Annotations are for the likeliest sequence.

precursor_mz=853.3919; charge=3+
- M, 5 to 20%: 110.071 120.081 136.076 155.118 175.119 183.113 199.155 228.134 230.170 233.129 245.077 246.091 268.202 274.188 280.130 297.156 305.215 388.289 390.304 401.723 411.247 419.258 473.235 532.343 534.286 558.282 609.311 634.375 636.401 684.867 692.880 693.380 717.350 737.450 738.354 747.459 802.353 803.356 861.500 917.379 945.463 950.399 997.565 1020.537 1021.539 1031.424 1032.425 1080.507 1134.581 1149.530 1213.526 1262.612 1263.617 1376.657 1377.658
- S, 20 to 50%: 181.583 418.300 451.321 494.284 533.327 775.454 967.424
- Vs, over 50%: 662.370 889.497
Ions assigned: 175.119 (y1), 274.188 (y2), 411.247 (y3), 558.282 (y4), 802.353 (y6), 917.379 (y7), 1031.424 (y8), 418.300 (b1), 533.327 (b2), 662.370 (b3), 775.454 (b4), 889.497 (b5), 1020.537 (b6), 1134.581 (b7), 494.284 (y4-CH4SO), 609.311 (y5-CH4SO), 738.354 (y6-CH4SO), 967.424 (y8-CH4SO), 1080.507 (y9-CH4SO), 1213.526 (y10-H3PO4), 390.304 (a1), 634.375 (a3), 747.459 (a4), 861.500 (a5), 228.134 (int LN), 245.077 (int DE), 246.091 (int NM), 110.071 (immonium H), 305.215 (whole tag), 803.356 (y6 M+1), 1021.539 (b6 M+1), 1032.425 (y8 M+1)
Peptide: (tmtpro)-IDELNMNLS(ph)INDEDM(ox)HVR (confident, 99%)
Modifications: a TMTpro tag on the N-terminus, phosphorylation on S9 and oxidation on M15; Molecular formula: C96[13C]7H170N27[15N]2O40PS2; Error: +0.9 ppm; Backbone bonds with an ion: 14 of 17; Organism: Plasmodium falciparum; Neutral mass: 2557.154 Da

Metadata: The sample was sourced from Plasmodium falciparum 3D7. Saponin-lysed schizonts, urea extraction, LysC/trypsin digestion, TMTpro 18-plex labelling, SMOAC (TiO2 and Fe-NTA) phosphopeptide enrichment, high-pH reversed-phase fractionation; nanoLC on 50 cm EASY-Spray column, Orbitrap DDA with HCD MS2 and SPS MS3. The peptides come from proteins digested with trypsin. The peptide ions were fragmented by HCD; the mass spectrometer was Orbitrap Eclipse.